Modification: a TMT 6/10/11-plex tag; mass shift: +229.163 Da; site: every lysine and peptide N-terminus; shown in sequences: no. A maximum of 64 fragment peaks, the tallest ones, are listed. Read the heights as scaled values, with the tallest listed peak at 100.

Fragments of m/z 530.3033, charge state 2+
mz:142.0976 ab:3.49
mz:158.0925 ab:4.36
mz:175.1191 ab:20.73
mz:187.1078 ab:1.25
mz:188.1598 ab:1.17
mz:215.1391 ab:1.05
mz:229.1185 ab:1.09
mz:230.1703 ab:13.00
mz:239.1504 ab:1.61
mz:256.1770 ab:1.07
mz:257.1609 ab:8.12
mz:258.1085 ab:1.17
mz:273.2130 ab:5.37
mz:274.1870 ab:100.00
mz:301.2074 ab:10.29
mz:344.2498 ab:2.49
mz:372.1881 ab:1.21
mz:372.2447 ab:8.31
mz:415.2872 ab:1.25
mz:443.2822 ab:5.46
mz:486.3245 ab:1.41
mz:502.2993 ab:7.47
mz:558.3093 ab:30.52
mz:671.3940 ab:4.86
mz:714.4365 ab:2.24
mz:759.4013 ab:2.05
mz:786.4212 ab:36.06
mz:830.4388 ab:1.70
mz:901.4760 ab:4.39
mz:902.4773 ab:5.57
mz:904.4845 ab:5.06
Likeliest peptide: AAADLDVR [almost certain, 99%]
Calculated mass: 1058.5923 Da
Precursor error: -0.3 ppm
Matched intensity: 90%
Cleavages seen: 7 of 7
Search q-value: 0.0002
Source protein: Proline dehydrogenase 1, mitochondrial (slgA, Q04499)
Protein's organism: Drosophila melanogaster
Residues whose order the peaks leave open: none
Fragment annotation:
y1-NH3	158.09
y1	175.12
int(DL)	229.12
intact tag	230.17
y2-H2O	256.18
y2-NH3	257.16
int(AAD)	258.11
a1	273.21
y2	274.19
b1	301.21
a2	344.25
y3-NH3	372.19
b2	372.24
a3	415.29
b3	443.28
y4	502.30
b4	558.31
b5	671.39
y7	759.40
b6	786.42

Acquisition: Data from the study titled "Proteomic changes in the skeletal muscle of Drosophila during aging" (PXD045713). The origin of the sample is Drosophila melanogaster. Sample details: run type: fraction series; strain: w1118; material: thorax (skeletal muscle), male; mixed conditions: age 1 week and 8 weeks; fraction: 2. Proteins were cut into peptides with trypsin. Spectra were acquired by HCD fragmentation; the instrument was Orbitrap Fusion.